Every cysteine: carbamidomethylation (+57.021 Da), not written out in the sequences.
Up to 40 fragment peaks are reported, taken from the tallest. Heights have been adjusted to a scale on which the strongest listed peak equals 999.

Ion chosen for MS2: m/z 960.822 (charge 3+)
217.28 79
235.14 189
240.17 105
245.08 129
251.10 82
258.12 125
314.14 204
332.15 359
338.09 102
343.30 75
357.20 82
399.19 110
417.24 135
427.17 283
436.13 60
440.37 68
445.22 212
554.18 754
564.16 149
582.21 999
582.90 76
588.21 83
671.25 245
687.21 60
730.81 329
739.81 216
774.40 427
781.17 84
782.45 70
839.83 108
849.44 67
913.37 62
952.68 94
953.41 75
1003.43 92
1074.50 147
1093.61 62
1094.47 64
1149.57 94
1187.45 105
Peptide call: IGSLVSQCM(ox)KEPVQDVAIQYEGTIAK
Match probability: 60%
Competing matches: other (40%)
Marked peaks:
217.28 79 ?
235.14 189 ?
240.17 105 b3-H2O
245.08 129 y5^2
251.10 82 ?
258.12 125 b3
314.14 204 y3-NH3
332.15 359 ?
338.09 102 ?
343.30 75 ?
357.20 82 ?
399.19 110 ?
417.24 135 ?
427.17 283 ?
436.13 60 ?
440.37 68 ?
445.22 212 ?
554.18 754 ?
564.16 149 ?
582.21 999 ?
582.90 76 ?
588.21 83 ?
671.25 245 ?
687.21 60 ?
730.81 329 ?
739.81 216 ?
774.40 427 ?
781.17 84 y7
782.45 70 ?
839.83 108 ?
849.44 67 ?
913.37 62 ?
952.68 94 ?
953.41 75 ?
1003.43 92 ?
1074.50 147 ?
1093.61 62 y10
1094.47 64 ?
1149.57 94 ?
1187.45 105 ?

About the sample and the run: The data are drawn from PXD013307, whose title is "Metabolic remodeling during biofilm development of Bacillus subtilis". The sample is from Bacillus subtilis subsp. subtilis NCIB 3610 = ATCC 6051 = DSM 10. Experimental condition: strain: NCIB 3610; material: pellicle biofilm cells; time: 32 h. Proteins were subjected to digestion with trypsin. MS2 fragmentation method: HCD. MS2 resolution: low (0.5 m/z tolerance).